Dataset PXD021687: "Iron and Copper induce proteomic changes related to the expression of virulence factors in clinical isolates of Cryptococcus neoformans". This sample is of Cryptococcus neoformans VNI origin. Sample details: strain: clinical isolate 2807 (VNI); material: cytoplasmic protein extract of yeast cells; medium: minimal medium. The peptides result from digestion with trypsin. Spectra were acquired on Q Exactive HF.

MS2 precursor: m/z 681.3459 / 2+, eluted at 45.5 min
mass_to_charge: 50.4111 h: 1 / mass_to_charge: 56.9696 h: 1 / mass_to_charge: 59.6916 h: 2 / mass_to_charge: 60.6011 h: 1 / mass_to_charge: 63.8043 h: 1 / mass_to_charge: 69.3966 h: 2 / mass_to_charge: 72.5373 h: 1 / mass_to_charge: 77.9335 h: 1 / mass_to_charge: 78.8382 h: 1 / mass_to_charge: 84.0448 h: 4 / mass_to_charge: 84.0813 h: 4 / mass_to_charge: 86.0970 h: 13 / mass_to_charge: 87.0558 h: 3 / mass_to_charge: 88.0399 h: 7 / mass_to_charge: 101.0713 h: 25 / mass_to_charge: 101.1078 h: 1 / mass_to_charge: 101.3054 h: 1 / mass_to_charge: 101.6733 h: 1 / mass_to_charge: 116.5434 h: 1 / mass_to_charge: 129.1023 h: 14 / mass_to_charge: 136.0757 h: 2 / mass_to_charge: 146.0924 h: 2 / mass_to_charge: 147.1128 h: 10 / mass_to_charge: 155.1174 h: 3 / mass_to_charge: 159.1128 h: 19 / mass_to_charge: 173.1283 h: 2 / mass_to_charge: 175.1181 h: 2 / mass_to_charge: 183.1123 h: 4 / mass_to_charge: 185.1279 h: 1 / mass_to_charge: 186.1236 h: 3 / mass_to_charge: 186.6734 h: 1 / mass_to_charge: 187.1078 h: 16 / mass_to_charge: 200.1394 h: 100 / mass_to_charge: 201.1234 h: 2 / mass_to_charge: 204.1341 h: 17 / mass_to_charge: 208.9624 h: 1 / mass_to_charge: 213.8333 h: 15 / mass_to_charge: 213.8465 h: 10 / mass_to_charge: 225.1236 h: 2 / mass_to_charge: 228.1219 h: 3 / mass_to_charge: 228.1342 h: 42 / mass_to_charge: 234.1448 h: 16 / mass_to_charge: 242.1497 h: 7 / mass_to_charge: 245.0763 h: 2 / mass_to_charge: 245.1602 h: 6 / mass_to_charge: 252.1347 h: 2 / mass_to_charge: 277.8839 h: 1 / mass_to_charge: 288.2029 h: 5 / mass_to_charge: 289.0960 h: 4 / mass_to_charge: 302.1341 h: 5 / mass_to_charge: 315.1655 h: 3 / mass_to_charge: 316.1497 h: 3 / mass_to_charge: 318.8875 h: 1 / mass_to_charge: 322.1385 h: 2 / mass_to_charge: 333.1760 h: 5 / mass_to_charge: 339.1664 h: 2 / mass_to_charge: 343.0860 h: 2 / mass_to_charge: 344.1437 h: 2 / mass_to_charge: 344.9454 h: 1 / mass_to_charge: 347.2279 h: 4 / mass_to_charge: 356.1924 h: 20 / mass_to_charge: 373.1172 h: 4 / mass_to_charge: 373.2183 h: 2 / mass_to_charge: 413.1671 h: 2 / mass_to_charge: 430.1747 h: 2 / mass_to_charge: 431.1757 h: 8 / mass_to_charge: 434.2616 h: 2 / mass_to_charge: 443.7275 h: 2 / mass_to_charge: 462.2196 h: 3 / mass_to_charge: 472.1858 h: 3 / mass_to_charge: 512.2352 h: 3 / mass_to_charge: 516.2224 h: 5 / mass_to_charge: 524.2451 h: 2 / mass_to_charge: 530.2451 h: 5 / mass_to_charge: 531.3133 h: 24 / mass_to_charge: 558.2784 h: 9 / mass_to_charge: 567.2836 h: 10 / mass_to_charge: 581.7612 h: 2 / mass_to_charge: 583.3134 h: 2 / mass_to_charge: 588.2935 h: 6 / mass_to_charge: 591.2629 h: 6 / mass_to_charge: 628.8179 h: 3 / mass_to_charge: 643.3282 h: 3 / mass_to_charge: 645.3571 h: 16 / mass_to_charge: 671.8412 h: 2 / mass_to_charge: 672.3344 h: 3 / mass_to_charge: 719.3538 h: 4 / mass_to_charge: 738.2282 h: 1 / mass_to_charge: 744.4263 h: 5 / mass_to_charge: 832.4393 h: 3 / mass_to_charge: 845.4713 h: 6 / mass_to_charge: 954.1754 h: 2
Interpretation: SVDEVLKEEEGK - firm, 99%
Calculated mass: 1360.6722 Da; Precursor mass error: +3.7 ppm; Share of listed intensity explained: 30%; Cleavages seen: 10 of 11; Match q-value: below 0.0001; From protein: Phosphoserine phosphatase (CNAG_07740, J9VQI2); Location: 252-263; Residues whose order the peaks leave open: S1-V2
Labelled peaks: 159.11 [a(2)]; 204.13 [y(2)]; 187.11 [b(2)]; 129.10 [y(1)-H2O]; 86.10 [imm(L/I)]; 147.11 [y(1)]; 431.18 [b(4)]; 88.04 [imm(D)]; 588.29 [y(10)++]; 591.26 [y(5)]; 302.13 [b(3)]; 530.25 [b(5)]; 333.18 [y(3)]; 719.35 [y(6)]; 84.08 [imm(K-NH3)]; 84.04 [imm(E-H2O)]; 316.15 [y(3)-NH3]; 512.24 [b(5)-H2O]; 315.17 [y(3)-H2O]; 672.33 [prec-H2O++]; 186.12 [y(2)-H2O]; 832.44 [y(7)]; 643.33 [b(6)]; 462.22 [y(4)]; 628.82 [y(11)-H2O++]; 413.17 [b(4)-H2O]; 344.14 [internal VDE]; 101.11 [imm(K)]